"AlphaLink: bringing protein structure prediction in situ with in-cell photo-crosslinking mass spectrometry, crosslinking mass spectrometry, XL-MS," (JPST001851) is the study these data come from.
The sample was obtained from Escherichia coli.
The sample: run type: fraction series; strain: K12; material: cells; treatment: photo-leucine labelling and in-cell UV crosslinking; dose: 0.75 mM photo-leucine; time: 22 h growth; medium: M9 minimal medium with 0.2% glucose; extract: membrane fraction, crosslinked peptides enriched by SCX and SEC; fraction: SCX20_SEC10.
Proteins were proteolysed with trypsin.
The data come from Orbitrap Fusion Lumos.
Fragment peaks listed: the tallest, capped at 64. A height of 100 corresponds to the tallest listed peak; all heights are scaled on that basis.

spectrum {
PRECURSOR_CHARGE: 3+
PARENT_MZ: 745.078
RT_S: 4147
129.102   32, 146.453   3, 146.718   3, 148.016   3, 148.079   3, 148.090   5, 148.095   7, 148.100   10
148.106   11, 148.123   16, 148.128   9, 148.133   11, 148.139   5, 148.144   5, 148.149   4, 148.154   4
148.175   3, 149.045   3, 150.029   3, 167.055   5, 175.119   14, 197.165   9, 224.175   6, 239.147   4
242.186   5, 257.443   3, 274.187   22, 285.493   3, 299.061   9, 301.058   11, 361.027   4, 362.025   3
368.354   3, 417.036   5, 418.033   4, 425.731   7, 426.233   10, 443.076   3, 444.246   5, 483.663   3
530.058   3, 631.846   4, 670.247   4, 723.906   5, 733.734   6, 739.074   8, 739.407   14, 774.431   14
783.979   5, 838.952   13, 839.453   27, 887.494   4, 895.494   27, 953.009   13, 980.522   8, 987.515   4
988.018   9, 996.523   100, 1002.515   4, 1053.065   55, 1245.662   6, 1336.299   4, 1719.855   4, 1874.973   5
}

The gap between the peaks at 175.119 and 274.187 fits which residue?
Peak-to-peak difference 99.068; matches valine (V), residue mass 99.068.

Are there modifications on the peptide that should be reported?
No, there is none to report.

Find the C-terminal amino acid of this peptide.
Arginine, i.e. R.

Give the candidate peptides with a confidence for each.
#1 KLSDLETAIVVVDRFSGEVR [99%]

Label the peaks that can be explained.
y18²⁺ 996.523; y19²⁺ 1053.065; y16²⁺ 895.494; y2 274.187; parent-NH3³⁺ 739.407; y1 175.119; y14²⁺ 774.431; y17²⁺ 953.009; y15²⁺ 838.952; b4-H2O 426.233; y18-NH3²⁺ 988.018; parent-H2O³⁺ 739.074; b18²⁺ 980.522; y7²⁺ 425.731; y11-NH3 1245.662; b2-H2O 224.175; y13²⁺ 723.906; b2 242.186; b4 444.246; y11²⁺ 631.846; y18-H2O²⁺ 987.515; b16²⁺ 887.494

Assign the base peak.
The ion y18²⁺ gives the peak at m/z 996.523; it corresponds to the last 18 residues (SDLETAIVVVDRFSGEVR), charge 2+.